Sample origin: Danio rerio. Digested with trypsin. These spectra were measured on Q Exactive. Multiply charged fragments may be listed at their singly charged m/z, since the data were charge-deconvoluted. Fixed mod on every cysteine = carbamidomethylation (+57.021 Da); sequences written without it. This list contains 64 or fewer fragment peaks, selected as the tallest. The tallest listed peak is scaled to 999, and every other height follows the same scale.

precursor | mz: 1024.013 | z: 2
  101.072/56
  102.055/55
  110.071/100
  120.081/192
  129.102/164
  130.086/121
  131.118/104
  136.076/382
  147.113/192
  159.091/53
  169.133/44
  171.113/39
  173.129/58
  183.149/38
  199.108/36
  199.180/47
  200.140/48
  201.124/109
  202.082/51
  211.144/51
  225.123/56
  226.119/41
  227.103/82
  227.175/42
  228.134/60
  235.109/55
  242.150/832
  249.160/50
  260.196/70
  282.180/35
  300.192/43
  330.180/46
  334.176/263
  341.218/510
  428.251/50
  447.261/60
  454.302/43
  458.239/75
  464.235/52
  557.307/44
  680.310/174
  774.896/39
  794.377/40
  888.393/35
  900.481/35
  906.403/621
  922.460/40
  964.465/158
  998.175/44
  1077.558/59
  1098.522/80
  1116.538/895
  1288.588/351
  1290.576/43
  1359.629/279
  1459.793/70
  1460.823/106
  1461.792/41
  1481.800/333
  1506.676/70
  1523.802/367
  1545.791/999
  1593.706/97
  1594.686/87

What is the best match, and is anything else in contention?
LQVLSFAGDPLPESESTEK (99%)

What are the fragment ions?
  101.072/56 [imm. Q]
  102.055/55 [imm. E]
  110.071/100 [none]
  120.081/192 [imm. F]
  129.102/164 [y1-H2O]
  130.086/121 [y1-NH3]
  131.118/104 [none]
  136.076/382 [none]
  147.113/192 [y1]
  159.091/53 [none]
  169.133/44 [none]
  171.113/39 [none]
  173.129/58 [internal LS-CO]
  183.149/38 [internal PL-CO]
  199.108/36 [internal PE-CO]
  199.180/47 [none]
  200.140/48 [internal QV-CO]
  201.124/109 [internal LS]
  202.082/51 [none]
  211.144/51 [internal PL]
  225.123/56 [b2-NH3]
  226.119/41 [none]
  227.103/82 [internal PE]
  227.175/42 [none]
  228.134/60 [internal QV]
  235.109/55 [internal SF]
  242.150/832 [b2]
  249.160/50 [none]
  260.196/70 [none]
  282.180/35 [internal VLS-H2O]
  300.192/43 [internal VLS]
  330.180/46 [none]
  334.176/263 [none]
  341.218/510 [b3]
  428.251/50 [internal QVLS]
  447.261/60 [internal VLSF]
  454.302/43 [b4]
  458.239/75 [none]
  464.235/52 [y4]
  557.307/44 [none]
  680.310/174 [y6]
  774.896/39 [none]
  794.377/40 [none]
  888.393/35 [y8-H2O]
  900.481/35 [none]
  906.403/621 [y8]
  922.460/40 [none]
  964.465/158 [none]
  998.175/44 [none]
  1077.558/59 [none]
  1098.522/80 [y10-H2O]
  1116.538/895 [y10]
  1288.588/351 [y12]
  1290.576/43 [none]
  1359.629/279 [y13]
  1459.793/70 [none]
  1460.823/106 [none]
  1461.792/41 [none]
  1481.800/333 [none]
  1506.676/70 [none]
  1523.802/367 [none]
  1545.791/999 [none]
  1593.706/97 [none]
  1594.686/87 [none]

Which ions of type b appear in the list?
b2, b3 and b4.

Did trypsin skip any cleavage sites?
There are none.

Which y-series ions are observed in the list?
y1, y4, y6, y8, y10, y12 and y13.